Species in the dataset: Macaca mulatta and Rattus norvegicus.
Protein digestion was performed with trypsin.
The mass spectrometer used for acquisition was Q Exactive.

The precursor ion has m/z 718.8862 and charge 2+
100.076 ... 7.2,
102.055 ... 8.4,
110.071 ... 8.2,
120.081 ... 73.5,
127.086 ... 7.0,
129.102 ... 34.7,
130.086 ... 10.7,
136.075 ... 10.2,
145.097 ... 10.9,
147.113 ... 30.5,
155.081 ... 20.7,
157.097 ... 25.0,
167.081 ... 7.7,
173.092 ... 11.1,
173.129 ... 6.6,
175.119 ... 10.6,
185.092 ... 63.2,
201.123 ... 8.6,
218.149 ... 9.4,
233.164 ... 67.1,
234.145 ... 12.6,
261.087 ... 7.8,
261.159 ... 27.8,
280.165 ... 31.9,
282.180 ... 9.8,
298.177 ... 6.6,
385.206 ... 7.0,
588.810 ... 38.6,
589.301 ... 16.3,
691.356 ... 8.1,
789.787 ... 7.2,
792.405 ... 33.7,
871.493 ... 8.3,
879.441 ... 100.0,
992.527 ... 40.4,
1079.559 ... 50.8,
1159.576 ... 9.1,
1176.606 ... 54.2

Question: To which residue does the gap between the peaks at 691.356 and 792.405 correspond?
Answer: Delta = 101.049; match: threonine (T) (residue mass 101.048).

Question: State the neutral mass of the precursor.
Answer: In daltons, 1435.758, from (m/z − 1.00728) × 2.

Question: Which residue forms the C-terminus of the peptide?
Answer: It is lysine (K).

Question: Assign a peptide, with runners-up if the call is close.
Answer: FLPSISTENTLSK
Certainty: very high, 99%
Competing matches: nothing close

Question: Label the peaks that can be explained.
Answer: 879.441: y8; 120.081: Imm-F; 233.164: a2; 185.092: int PS; 1176.606: y11; 1079.559: y10; 992.527: y9; 588.810: y11 2+; 129.102: y1-H2O; 792.405: y7; 280.165: int LPS-H2O; 147.113: y1; 261.159: b2; 157.097: int PS-CO; 234.145: y2; 130.086: y1-NH3; 1159.576: y11-NH3; 201.123: int SI; 102.055: Imm-E; 691.356: y6; 167.081: int PS-H2O; 385.206: int PSIS; 173.129: int SI-CO; 298.177: int LPS

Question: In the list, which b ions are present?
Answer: b2.

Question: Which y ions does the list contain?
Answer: y1, y2, y6, y7, y8, y9, y10 and y11.